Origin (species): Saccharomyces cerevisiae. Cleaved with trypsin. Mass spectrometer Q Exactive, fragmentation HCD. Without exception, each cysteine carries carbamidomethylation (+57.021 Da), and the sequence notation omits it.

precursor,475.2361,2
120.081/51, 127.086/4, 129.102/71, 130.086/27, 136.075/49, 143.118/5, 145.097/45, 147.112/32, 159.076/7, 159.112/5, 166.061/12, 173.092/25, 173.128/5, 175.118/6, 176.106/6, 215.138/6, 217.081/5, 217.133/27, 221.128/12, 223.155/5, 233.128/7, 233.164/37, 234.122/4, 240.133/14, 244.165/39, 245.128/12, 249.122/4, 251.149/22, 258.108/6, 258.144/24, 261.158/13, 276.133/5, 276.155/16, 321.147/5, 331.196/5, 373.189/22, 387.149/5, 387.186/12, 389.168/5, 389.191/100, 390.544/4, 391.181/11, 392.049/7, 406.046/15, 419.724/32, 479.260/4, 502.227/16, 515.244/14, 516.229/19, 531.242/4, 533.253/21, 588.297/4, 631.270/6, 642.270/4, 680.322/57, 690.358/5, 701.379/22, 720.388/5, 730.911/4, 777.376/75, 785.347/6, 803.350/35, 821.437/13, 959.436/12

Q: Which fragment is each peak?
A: [(120.081, "Imm-F"), (129.102, "y1-H2O+"), (130.086, "y1-NH3+"), (145.097, "a2+"), (147.112, "y1+"), (173.092, "b2+"), (217.133, "int. PF-CO"), (245.128, "int. PF"), (258.108, "int. QE"), (258.144, "y2-H2O+"), (276.133, "int. FQ"), (276.155, "y2+"), (387.149, "int. QEE"), (387.186, "y3-H2O+"), (389.191, "y6++"), (502.227, "int. PFQE"), (515.244, "y4-H2O+"), (516.229, "y4-NH3+"), (533.253, "y4+"), (631.270, "int. PFQEE"), (680.322, "y5+"), (777.376, "y6+"), (785.347, "b7-H2O+"), (803.350, "b7+")]

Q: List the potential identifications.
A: ATPFQEEK
Assignment confidence: 99%

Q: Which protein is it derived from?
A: Actin cytoskeleton-regulatory complex protein PAN1 (PAN1, P32521), residues 1071 to 1078.